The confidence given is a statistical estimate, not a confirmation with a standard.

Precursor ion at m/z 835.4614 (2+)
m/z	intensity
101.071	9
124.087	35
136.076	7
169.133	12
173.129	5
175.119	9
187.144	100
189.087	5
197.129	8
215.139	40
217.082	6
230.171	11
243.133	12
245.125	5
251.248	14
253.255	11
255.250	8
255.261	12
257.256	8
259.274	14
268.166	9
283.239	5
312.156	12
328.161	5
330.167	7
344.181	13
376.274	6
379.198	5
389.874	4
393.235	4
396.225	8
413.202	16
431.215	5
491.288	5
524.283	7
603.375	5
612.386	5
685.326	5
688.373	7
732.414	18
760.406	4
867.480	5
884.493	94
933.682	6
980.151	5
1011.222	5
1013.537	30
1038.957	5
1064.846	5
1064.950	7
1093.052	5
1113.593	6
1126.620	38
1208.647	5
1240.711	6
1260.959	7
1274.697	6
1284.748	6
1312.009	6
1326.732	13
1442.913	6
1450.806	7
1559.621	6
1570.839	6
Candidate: TIESILEPVAQQVSR (prob. 99%)
Modified residues: none
Chemical formula: C72H124N20O25
Error: +2.2 ppm
Share of listed intensity explained: 59%
Bond coverage: 8 of 14
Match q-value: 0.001
Source protein: Vinculin (MGAL_10B058989, A0A8B6BJ49)
Fragment matches:
  175.119 y1
  688.373 y6
  884.493 y8
  1013.537 y9
  1126.620 y10
  1326.732 y12
  215.139 b2
  344.181 b3
  431.215 b4
  245.125 y2-NH3
  197.129 b2-H2O
  413.202 b4-H2O
  187.144 a2
  189.087 int. ES-CO
  217.082 int. ES
  243.133 int. IE
  268.166 int. PVA
  312.156 int. IES-H2O
  328.161 int. AQQ
  330.167 int. IES
  396.225 int. PVAQ
  524.283 int. PVAQQ
  101.071 imm. Q

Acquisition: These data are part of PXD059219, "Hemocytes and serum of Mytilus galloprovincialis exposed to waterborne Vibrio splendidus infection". Sample: Mytilus galloprovincialis. Experimental condition: run type: fraction series; material: hemocytes; tmt mix: 5 control and 5 Vibrio splendidus infected pools; fraction: high pH fraction 4. Digestion: trypsin. MS used: LTQ Orbitrap Elite.